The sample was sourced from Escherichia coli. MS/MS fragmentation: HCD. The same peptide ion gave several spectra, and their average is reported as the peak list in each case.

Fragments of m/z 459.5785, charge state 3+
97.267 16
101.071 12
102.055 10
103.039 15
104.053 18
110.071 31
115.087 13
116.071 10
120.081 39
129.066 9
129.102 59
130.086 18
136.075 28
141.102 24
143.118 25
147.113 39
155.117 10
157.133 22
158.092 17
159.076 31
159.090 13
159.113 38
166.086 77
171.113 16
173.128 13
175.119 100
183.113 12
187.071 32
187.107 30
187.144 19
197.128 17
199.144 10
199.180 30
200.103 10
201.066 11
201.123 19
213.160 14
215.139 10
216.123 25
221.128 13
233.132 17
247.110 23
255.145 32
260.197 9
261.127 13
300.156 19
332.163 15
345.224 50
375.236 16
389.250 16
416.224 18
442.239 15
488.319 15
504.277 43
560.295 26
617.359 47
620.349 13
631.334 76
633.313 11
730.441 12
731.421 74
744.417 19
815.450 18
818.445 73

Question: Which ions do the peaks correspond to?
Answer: y1 147.113; y4 560.295; y5 631.334; y6 744.417; y7 815.450; b2 247.110; b6 633.313; y1-H2O 129.102; y1-NH3 130.086; b2-CH4SO 183.113; immonium M 104.053

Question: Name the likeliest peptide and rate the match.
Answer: VM[+15.9949]IAMAIAC[+57.0215]RPK
Confidence: 90%
Next best: VMIAM[+15.9949]AIAC[+57.0215]RPK, probability 10%

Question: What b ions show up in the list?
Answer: b2 and b6.

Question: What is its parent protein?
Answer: Dipeptide transport ATP-binding protein DppD (dppD, P0AAG0), residues 162 to 173.

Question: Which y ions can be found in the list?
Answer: y1, y4, y5, y6 and y7.

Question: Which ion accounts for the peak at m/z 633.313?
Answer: Ion b6 is the peak at m/z 633.313: the first 6 residues (VMIAMA), charge 1+.